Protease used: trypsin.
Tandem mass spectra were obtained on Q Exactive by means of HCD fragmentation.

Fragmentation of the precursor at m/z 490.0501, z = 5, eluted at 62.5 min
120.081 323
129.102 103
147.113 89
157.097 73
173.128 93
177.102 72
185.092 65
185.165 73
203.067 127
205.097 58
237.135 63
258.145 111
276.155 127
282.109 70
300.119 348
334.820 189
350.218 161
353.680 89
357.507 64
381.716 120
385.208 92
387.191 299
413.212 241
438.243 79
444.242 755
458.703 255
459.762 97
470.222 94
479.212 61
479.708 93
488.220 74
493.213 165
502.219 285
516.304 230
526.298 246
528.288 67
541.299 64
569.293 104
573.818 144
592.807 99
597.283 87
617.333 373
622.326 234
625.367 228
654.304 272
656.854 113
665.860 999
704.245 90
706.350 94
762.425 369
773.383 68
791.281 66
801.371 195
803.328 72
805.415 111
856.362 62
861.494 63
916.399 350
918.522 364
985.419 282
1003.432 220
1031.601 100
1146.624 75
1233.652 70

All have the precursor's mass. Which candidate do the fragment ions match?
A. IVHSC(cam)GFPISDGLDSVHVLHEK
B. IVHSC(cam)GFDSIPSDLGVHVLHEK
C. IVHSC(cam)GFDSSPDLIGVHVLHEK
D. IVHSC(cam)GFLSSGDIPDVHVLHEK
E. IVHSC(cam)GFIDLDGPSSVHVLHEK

IVHSC(cam)GFDSIPSDLGVHVLHEK, candidate B. b and y ions that find a matching peak: 14 for A, 26 for B, 20 for C, 12 for D and 13 for E.

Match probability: 0.99
Peaks accounted for: 120.08 imm. F, 129.10 y(1)-H2O, 147.11 y(1), 157.10 internal GV, 177.10 internal GF-CO, 185.09 internal PS, 185.17 a(2), 203.07 internal DS, 205.10 internal GF, 237.14 internal VH, 258.15 y(2)-H2O, 276.16 y(2), 282.11 internal PSD-H2O, 300.12 internal PSD, 350.22 b(3), 381.72 y(6)(2+), 385.21 internal SIPS, 413.21 y(3), 444.24 y(12)(3+), 458.70 b(8)(2+), 459.76 y(8)(2+), 470.22 internal PSDLG, 493.21 b(9)-H2O(2+), 502.22 b(9)(2+), 516.30 y(9)(2+), 526.30 y(4), 569.29 internal PSDLGV, 573.82 y(10)(2+), 597.28 b(5), 617.33 y(11)(2+), 625.37 y(5), 654.30 b(6), 656.85 y(12)-H2O(2+), 665.86 y(12)(2+), 762.43 y(6), 801.37 b(7), 861.49 y(7), 916.40 b(8), 918.52 y(8), 985.42 b(9)-H2O, 1003.43 b(9), 1031.60 y(9), 1146.62 y(10), 1233.65 y(11)